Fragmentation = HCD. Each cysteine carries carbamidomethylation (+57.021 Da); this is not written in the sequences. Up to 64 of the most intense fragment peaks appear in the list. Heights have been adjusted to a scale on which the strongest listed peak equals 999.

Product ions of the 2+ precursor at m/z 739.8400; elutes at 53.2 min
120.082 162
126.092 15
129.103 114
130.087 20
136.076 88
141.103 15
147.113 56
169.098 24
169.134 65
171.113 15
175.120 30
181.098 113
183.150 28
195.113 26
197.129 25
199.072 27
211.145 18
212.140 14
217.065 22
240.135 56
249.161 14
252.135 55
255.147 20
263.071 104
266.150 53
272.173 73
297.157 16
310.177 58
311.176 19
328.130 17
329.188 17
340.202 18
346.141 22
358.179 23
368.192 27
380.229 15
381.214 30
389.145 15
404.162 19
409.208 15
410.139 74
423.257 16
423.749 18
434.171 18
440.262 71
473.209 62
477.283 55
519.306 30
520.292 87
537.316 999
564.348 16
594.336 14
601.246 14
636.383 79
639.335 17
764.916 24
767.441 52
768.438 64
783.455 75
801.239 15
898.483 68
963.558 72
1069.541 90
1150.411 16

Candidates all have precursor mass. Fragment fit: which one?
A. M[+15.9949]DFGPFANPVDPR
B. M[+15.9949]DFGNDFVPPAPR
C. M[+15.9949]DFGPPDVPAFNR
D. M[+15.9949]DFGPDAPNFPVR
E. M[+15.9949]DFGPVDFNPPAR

B. The counts of b and y ions that match are 5 for A, 10 for B, 4 for C, 4 for D and 5 for E.

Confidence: 0.99
Fragment matches:
175.120 → y1
272.173 → y2
440.262 → y4
537.316 → y5
636.383 → y6
783.455 → y7
898.483 → y8
1069.541 → y10
263.071 → b2
410.139 → b3
255.147 → y2-17
520.292 → y5-17
199.072 → b2-64
346.141 → b3-64
141.103 → internal-PA-28
169.098 → internal-PA
169.134 → internal-VP-28
195.113 → internal-PP
197.129 → internal-VP
266.150 → internal-PPA
434.171 → internal-DFGN
120.082 → imm. F